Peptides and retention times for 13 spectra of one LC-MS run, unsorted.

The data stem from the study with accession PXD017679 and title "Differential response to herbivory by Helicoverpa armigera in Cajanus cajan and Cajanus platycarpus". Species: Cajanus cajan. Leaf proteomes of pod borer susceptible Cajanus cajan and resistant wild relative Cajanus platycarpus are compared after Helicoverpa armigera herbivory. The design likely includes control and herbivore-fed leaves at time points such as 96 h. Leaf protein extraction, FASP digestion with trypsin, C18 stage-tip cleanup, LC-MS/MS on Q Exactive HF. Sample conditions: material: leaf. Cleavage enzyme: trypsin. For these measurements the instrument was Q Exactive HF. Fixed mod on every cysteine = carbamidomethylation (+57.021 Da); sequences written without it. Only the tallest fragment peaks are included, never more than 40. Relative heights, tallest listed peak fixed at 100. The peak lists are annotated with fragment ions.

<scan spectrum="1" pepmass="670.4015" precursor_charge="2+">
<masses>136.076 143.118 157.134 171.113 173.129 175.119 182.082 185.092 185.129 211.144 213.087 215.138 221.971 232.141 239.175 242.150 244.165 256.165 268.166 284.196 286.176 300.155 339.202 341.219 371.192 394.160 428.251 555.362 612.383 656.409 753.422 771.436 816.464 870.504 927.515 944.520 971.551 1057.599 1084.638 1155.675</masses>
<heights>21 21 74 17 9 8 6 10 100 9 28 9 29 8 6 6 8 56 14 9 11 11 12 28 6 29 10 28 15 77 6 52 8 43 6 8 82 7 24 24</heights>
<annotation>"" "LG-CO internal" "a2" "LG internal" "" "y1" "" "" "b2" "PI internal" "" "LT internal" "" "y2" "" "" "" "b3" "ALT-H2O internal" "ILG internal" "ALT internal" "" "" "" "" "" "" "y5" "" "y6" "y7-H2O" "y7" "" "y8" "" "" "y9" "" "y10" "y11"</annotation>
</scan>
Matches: {"AIALTVDTPILGR": "99%"}
Recorded at 85.6 min

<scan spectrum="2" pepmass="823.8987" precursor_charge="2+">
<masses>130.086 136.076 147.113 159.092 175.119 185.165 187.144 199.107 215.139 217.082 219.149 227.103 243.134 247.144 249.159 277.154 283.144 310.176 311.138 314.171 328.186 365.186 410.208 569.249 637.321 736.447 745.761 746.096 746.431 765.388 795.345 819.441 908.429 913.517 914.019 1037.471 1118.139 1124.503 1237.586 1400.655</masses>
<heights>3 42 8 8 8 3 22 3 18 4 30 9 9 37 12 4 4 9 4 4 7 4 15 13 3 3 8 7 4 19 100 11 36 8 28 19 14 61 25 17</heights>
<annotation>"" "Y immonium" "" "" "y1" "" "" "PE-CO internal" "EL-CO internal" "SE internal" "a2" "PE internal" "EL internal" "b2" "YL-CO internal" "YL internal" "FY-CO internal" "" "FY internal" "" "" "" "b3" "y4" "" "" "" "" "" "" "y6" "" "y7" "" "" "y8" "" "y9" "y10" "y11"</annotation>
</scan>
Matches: {"VFYLSELPEFCSR": "99%"}
Recorded at 97.7 min

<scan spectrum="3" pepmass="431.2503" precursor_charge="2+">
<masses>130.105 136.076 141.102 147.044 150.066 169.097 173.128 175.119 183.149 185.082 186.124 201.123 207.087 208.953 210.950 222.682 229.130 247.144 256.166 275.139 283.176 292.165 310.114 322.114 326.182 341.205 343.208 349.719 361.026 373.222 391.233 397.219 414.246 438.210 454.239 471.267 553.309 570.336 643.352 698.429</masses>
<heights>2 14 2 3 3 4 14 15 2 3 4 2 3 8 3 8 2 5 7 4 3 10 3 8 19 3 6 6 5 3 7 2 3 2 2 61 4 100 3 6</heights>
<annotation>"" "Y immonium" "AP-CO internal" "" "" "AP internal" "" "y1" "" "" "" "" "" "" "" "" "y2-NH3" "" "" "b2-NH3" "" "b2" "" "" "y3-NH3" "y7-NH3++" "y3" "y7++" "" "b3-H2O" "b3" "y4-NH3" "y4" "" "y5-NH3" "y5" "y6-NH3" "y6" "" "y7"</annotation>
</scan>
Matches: {"YKVGAPAR": "99%"}
Recorded at 23.8 min

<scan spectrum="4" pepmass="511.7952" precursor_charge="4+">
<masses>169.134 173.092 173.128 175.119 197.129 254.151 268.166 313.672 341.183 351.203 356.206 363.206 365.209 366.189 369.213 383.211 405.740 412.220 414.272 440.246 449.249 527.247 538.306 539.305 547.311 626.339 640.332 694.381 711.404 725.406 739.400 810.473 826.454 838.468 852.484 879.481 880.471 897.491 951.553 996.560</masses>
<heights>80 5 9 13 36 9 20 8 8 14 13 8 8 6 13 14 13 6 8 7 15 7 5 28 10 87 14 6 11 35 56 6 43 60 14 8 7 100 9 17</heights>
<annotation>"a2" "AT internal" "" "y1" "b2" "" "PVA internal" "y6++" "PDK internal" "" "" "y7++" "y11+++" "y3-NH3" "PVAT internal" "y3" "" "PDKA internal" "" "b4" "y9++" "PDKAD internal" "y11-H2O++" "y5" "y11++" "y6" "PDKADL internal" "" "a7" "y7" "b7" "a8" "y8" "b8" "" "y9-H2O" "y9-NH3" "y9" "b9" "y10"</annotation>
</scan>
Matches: {"VPDKADLVIPVATVSGVHAR": "99%"}
Recorded at 70.8 min

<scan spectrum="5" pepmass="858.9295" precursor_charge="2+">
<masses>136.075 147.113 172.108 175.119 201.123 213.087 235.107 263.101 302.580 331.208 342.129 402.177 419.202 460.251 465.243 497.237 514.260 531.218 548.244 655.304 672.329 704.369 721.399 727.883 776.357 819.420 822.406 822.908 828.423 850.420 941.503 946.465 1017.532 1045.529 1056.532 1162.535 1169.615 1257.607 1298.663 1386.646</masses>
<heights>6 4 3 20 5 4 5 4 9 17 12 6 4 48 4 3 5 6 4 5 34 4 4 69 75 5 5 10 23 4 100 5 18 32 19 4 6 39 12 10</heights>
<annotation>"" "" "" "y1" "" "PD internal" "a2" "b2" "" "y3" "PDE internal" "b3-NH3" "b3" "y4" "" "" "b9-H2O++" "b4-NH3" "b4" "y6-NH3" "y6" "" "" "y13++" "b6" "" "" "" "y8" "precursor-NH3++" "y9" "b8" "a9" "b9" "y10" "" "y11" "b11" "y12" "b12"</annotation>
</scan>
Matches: {"FDREIDIGVPDEVGR": "99%"}
Recorded at 68.7 min

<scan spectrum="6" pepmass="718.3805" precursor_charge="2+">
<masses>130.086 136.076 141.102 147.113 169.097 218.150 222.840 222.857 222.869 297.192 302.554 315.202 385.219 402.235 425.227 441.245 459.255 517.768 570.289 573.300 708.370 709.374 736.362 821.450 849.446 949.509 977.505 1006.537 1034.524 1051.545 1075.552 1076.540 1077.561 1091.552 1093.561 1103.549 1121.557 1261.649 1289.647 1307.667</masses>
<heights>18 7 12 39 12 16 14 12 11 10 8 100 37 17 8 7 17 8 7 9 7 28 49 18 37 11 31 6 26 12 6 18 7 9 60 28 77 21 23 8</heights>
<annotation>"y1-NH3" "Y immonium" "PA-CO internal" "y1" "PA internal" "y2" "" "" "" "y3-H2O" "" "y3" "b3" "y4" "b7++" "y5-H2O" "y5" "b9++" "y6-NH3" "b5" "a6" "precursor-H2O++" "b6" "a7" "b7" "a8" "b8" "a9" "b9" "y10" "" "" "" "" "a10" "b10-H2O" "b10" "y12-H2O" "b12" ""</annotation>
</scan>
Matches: {"RIDSTYLQGSPAK": "99%"}
Recorded at 41.2 min

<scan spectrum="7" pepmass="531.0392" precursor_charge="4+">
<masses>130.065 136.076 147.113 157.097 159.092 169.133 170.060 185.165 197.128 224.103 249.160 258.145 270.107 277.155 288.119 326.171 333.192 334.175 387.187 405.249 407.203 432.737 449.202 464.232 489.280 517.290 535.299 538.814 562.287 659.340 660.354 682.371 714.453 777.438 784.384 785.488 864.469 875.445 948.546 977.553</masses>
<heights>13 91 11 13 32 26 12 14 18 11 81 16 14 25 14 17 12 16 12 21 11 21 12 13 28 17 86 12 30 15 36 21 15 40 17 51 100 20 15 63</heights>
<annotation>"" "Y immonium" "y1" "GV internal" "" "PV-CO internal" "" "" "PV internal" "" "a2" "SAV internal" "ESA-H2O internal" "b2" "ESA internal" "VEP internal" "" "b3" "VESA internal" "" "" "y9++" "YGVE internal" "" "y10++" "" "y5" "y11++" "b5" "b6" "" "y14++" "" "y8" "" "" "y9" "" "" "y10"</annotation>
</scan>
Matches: {"LYGVEPVESAVLSGGKPGPHK": "99%"}
Recorded at 68.5 min

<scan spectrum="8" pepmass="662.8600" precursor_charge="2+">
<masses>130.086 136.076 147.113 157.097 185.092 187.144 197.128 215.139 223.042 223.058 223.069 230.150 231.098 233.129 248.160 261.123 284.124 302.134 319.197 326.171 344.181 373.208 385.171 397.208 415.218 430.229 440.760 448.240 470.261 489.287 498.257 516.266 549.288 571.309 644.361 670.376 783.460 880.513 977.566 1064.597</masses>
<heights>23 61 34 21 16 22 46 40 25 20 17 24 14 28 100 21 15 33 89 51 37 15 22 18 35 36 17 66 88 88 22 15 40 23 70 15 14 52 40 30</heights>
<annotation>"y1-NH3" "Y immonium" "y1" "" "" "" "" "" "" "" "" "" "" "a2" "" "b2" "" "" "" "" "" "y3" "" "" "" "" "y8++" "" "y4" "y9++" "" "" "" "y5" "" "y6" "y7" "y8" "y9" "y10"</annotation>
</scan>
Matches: {"YPSPPLVTPPEK": "99%"}
Recorded at 63.3 min

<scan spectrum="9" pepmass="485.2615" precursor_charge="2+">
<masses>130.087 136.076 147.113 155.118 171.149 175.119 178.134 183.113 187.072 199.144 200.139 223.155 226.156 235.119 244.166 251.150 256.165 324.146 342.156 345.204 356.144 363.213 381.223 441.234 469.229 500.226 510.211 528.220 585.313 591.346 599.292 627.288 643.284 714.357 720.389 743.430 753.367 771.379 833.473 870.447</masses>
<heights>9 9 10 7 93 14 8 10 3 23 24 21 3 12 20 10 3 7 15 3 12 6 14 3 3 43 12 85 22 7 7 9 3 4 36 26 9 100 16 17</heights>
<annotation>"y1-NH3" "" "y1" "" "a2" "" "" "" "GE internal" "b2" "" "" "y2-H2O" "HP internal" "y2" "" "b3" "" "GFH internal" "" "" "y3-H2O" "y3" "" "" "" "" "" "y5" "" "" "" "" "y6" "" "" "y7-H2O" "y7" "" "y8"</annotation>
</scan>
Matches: {"VVGEGFHPK": "99%"}
Recorded at 30.4 min

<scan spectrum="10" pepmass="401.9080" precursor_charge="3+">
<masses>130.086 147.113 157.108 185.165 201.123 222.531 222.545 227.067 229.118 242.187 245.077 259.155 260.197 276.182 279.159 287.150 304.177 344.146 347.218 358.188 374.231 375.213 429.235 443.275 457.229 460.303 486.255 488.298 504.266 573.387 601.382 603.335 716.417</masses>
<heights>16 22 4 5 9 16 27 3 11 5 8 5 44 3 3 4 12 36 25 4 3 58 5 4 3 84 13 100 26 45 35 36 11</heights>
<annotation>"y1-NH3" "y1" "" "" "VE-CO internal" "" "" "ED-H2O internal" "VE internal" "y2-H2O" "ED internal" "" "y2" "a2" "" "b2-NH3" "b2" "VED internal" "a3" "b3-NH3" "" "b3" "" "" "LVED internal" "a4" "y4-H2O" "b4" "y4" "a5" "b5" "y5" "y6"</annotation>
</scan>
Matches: {"RFALLVEDLK": "99%"}
Recorded at 77.2 min

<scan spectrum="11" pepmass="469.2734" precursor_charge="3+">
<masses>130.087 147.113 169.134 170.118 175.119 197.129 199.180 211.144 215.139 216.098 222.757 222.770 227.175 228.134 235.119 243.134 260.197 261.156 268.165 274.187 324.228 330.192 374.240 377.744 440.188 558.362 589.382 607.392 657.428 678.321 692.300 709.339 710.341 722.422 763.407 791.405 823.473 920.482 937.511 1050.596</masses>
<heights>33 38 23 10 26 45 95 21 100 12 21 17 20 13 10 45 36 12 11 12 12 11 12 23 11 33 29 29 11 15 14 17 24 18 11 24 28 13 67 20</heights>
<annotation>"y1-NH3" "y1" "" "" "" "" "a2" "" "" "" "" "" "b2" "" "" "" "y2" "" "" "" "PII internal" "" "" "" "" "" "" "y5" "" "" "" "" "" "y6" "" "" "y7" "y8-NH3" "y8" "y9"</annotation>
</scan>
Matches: {"ILEINTDHPIIK": "99%"}
Recorded at 65.0 min

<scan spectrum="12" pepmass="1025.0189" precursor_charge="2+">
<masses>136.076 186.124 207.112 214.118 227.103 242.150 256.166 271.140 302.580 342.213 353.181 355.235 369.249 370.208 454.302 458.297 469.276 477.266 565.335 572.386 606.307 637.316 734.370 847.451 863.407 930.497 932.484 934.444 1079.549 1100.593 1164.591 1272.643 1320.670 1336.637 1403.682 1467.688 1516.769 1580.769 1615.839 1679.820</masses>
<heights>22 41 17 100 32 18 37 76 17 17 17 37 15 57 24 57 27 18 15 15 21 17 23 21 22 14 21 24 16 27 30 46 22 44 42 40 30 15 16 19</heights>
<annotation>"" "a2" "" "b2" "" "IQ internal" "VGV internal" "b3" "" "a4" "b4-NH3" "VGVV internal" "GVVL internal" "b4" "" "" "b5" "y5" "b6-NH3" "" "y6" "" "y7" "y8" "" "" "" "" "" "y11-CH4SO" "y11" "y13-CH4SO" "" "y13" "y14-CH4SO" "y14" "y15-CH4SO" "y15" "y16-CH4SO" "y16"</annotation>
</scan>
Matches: {"NVGVVLMGDGLM[Oxidation]IQEGSSVK": "99%"}
Recorded at 85.7 min

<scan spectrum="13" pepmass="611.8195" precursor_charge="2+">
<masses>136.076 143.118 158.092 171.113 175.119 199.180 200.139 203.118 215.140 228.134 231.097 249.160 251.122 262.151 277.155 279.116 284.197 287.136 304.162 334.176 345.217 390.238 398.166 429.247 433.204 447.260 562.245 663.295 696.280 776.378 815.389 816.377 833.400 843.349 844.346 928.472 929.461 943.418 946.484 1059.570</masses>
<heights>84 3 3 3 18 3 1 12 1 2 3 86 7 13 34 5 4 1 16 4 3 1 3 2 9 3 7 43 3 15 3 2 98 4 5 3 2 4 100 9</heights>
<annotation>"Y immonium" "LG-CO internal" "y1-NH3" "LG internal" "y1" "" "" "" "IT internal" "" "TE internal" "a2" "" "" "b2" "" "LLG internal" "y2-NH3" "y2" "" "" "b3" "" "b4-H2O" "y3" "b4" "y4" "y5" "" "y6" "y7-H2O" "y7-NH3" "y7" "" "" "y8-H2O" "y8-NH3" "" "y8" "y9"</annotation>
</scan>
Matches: {"YLLGITEEER": "99%"}
Recorded at 67.8 min